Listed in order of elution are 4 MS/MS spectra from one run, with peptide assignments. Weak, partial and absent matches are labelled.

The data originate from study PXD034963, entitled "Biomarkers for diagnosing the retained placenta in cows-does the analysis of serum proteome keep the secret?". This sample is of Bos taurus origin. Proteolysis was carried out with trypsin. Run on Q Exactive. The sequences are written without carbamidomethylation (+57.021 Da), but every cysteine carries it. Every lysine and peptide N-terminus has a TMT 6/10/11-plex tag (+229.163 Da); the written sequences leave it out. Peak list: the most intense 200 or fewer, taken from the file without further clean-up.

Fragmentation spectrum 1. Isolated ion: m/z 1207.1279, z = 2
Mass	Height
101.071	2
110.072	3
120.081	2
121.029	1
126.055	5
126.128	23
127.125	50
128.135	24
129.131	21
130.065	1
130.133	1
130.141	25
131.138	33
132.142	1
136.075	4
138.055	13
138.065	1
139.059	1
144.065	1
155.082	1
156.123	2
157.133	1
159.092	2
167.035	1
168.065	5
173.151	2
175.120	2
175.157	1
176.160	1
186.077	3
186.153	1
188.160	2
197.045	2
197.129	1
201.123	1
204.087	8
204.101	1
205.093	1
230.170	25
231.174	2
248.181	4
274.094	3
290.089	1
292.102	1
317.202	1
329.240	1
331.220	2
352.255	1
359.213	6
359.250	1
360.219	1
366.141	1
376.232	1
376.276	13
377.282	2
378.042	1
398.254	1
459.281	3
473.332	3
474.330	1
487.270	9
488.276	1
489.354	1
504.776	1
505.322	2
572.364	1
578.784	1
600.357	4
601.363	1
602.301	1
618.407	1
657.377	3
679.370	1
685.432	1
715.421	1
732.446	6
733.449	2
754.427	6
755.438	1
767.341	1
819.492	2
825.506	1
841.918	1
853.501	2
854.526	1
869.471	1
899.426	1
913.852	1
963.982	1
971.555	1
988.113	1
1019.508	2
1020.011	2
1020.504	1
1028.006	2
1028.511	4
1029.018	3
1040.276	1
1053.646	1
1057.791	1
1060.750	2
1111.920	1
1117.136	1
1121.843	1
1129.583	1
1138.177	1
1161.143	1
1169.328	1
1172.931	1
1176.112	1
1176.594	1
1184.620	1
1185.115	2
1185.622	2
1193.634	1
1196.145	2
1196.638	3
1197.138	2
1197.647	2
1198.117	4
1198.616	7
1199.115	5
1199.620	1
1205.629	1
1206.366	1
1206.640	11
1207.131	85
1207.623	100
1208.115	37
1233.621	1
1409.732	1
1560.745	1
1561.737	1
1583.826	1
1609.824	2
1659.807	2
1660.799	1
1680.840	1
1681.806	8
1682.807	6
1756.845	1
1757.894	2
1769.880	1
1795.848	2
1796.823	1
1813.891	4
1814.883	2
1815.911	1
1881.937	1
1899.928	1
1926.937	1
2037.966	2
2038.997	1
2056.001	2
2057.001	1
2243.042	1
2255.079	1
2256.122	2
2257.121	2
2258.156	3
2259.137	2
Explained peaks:
101.071,immonium Q
120.081,immonium F
126.128,reporter ion
127.125,reporter ion
128.135,reporter ion
129.131,reporter ion
130.133,reporter ion
130.141,reporter ion
131.138,reporter ion
132.142,reporter ion iso1
155.082,int GP
159.092,immonium W
197.129,int PV
201.123,int VT
230.170,tag ion
231.174,tag ion iso1
331.220,a1
359.213,b1
359.250,y1-17
360.219,b1 iso1
376.276,y1
377.282,y1 iso1
459.281,a2
487.270,b2
488.276,b2 iso1
505.322,y2
572.364,a3
600.357,b3
601.363,b3 iso1
618.407,y3
657.377,b4
715.421,y4-17
732.446,y4
733.449,y4 iso1
754.427,b5
755.438,b5 iso1
825.506,a6
853.501,b6
963.982,y14(2+)
1019.508,y15-17(2+)
1020.011,y15-17(2+) iso1
1020.504,y15-17(2+) iso2
1028.006,y15(2+)
1028.511,y15(2+) iso1
1029.018,y15(2+) iso2
1198.117,prec-18(2+)
1198.616,prec-17(2+)
1199.115,prec-17(2+) iso1
1199.620,prec-17(2+) iso2
1205.629,a9
1207.131,prec(2+)
1207.623,prec(2+) iso1
1208.115,prec(2+) iso2
1233.621,b9
1560.745,y10
1561.737,y10 iso1
1659.807,y11
1660.799,y11 iso1
1681.806,b12
1682.807,b12 iso1
1756.845,y12
1795.848,b13
1813.891,y13
1814.883,y13 iso1
2037.966,b15
Proposed peptide: EQLGPVTQEFWDNLEK and a sodium ion in place of a proton (+21.982 Da), position not fixed by the fragments - 90%
Observed mass: 2412.241 Da

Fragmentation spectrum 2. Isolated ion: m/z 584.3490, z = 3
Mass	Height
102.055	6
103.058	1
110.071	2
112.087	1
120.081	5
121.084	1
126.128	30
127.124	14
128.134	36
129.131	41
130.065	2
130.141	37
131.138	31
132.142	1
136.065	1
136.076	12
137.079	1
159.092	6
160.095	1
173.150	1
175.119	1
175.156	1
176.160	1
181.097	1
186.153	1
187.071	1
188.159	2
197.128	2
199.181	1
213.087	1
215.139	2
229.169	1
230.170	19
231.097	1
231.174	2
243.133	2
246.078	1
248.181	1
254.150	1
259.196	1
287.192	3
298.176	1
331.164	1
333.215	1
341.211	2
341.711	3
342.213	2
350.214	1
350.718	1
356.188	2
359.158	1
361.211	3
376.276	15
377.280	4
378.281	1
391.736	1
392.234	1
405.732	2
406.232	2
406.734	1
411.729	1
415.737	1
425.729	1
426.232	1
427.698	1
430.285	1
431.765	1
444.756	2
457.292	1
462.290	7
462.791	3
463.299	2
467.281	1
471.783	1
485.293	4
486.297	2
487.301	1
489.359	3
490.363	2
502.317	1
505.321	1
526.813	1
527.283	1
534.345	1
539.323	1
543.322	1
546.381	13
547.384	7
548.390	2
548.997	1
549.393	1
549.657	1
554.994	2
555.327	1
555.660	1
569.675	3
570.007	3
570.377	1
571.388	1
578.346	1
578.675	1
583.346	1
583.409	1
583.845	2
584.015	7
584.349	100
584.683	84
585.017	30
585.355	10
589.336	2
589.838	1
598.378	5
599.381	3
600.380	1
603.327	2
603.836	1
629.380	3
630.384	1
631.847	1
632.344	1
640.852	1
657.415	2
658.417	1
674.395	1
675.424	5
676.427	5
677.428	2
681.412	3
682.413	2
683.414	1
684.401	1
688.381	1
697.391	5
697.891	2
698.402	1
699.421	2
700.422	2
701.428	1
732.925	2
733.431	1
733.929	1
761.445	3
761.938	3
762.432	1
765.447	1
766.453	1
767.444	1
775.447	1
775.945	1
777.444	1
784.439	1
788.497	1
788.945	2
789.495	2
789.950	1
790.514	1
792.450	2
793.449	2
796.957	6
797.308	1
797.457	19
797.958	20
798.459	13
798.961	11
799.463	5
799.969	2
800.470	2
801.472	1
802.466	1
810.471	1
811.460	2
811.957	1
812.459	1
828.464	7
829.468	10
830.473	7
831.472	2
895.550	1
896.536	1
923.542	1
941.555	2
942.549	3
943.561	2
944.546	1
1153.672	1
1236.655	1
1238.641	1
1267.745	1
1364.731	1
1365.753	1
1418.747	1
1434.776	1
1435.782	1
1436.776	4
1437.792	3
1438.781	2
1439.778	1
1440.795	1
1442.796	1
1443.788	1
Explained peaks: -
Proposed peptide: no reliable match
Observed mass: 1750.025 Da

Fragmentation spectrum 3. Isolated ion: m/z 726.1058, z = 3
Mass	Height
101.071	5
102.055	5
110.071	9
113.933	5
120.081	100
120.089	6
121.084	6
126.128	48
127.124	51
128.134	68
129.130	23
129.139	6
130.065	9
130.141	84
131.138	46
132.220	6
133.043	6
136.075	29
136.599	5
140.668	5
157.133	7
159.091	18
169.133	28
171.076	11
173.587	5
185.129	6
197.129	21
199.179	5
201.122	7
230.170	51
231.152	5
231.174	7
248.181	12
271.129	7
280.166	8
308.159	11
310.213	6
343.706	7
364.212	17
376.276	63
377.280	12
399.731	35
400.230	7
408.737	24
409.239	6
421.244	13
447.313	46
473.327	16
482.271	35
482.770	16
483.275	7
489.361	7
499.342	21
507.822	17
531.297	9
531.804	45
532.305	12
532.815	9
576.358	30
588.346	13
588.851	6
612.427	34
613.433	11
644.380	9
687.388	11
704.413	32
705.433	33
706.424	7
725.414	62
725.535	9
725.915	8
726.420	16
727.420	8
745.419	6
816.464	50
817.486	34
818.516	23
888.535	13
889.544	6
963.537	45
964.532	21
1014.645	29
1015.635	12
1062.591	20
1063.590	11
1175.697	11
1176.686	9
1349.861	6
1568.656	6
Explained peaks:
101.071,immonium Q
102.055,immonium E
120.081,immonium F
121.084,immonium F iso1
126.128,reporter ion
127.124,reporter ion
128.134,reporter ion
129.130,reporter ion
129.139,reporter ion
130.141,reporter ion
131.138,reporter ion
157.133,int IA-28
185.129,int IA
201.122,int SL
230.170,tag ion
231.174,tag ion iso1
280.166,y3-17(2+)
343.706,y4-18(2+)
376.276,y1
377.280,y1 iso1
447.313,y2
531.297,b3
576.358,y3
644.380,b4
687.388,y4-17
704.413,y4
816.464,b6
888.535,y6
889.544,y6 iso1
963.537,b7
964.532,b7 iso1
1062.591,b8
1063.590,b8 iso1
1175.697,b9
Proposed peptide: DVSLTAFVLIALQEAK - 75%
Observed mass: 2175.296 Da

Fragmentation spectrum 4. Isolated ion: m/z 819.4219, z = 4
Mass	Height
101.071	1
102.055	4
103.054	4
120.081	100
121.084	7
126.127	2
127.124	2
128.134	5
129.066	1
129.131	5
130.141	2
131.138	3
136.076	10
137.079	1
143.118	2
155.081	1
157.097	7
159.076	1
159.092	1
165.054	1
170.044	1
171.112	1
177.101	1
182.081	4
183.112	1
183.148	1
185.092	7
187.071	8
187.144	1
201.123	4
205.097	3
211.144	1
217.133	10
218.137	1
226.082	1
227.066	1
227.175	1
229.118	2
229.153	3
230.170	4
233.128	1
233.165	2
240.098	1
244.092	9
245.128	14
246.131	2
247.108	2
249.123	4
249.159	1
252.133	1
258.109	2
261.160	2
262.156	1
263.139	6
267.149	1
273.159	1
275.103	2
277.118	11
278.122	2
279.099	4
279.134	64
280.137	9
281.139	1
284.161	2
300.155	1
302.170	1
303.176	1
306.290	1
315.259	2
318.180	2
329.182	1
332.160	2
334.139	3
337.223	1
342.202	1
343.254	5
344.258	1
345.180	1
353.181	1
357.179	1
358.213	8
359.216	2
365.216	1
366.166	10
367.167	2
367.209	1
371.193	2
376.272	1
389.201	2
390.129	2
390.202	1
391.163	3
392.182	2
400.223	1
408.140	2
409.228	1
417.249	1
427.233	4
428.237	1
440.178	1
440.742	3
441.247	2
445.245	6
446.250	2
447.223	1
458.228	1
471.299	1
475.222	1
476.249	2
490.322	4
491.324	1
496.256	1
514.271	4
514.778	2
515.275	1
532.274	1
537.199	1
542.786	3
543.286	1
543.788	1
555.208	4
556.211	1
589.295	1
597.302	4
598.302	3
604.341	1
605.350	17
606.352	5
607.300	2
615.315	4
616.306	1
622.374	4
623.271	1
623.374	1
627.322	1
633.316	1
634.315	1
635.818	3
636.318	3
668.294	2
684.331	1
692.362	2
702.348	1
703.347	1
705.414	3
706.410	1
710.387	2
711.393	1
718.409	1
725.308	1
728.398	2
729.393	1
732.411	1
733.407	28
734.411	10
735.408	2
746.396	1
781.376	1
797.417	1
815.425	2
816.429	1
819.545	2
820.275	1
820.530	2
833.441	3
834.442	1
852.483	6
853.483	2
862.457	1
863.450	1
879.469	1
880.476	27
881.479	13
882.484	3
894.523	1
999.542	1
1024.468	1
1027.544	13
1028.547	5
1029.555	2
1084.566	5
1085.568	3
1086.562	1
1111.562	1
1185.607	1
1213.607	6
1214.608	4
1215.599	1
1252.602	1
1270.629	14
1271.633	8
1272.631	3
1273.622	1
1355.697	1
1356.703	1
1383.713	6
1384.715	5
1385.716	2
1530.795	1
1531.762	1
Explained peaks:
101.071,immonium Q
102.055,immonium E
120.081,immonium F
121.084,immonium F iso1
126.127,reporter ion
127.124,reporter ion
128.134,reporter ion
129.131,reporter ion
130.141,reporter ion
131.138,reporter ion
136.076,immonium Y
137.079,immonium Y iso1
143.118,int GL-28
157.097,int SP-28
159.076,int GE-28
171.112,int GL
177.101,int FG-28
182.081,y1
183.112,int LS-18
183.148,int LP-28
185.092,int SP
187.071,int GE
201.123,int LS
205.097,int FG
211.144,int LP
217.133,int PF-28
218.137,int PF-28 iso1
227.175,int LL
229.118,int DL
230.170,tag ion
233.165,int LF-28
244.092,int DQ
245.128,int PF
246.131,int PF iso1
249.123,int FE-28
261.160,int LF
277.118,int FE
278.122,int FE iso1
279.099,int YD
279.134,y2
280.137,y2 iso1
281.139,y2 iso2
284.161,int STI-18
300.155,int EGL
302.170,int STI
315.259,a1
318.180,int GLF
334.139,int FGE
342.202,int DLL
343.254,b1
344.258,b1 iso1
357.179,int GEGL
358.213,int LPF
359.216,int LPF iso1
366.166,y3
367.167,y3 iso1
389.201,int LSST
390.129,int EYD-18
390.202,int LFE
391.163,int FDQ
392.182,int YDL
408.140,int EYD
440.178,int FEY
445.245,int PFLS
446.250,int PFLS iso1
447.223,int EGLF
471.299,int LLPF
490.322,b2
491.324,b2 iso1
532.274,int PFLSS
555.208,int FEYD
556.211,int FEYD iso1
605.350,b3
606.352,b3 iso1
705.414,a4
706.410,a4 iso1
733.407,b4
734.411,b4 iso1
735.408,b4 iso2
852.483,a5
853.483,a5 iso1
863.450,b5-17
880.476,b5
881.479,b5 iso1
882.484,b5 iso2
999.542,a6
1027.544,b6
1028.547,b6 iso1
1029.555,b6 iso2
1084.566,b7
1085.568,b7 iso1
1086.562,b7 iso2
1111.562,y10
1185.607,a8
1213.607,b8
1214.608,b8 iso1
1270.629,b9
1271.633,b9 iso1
1272.631,b9 iso2
1383.713,b10
1384.715,b10 iso1
1385.716,b10 iso2
1530.795,b11
Proposed peptide: LFDQFFGEGLFEYDLLPFLSSTISPY - 90%
Mods: only the fixed ones
Chemical formula: C157[13C]4H225N28[15N]O44
Calculated mass: 3273.6365 Da
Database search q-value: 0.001
Observed mass: 3273.658 Da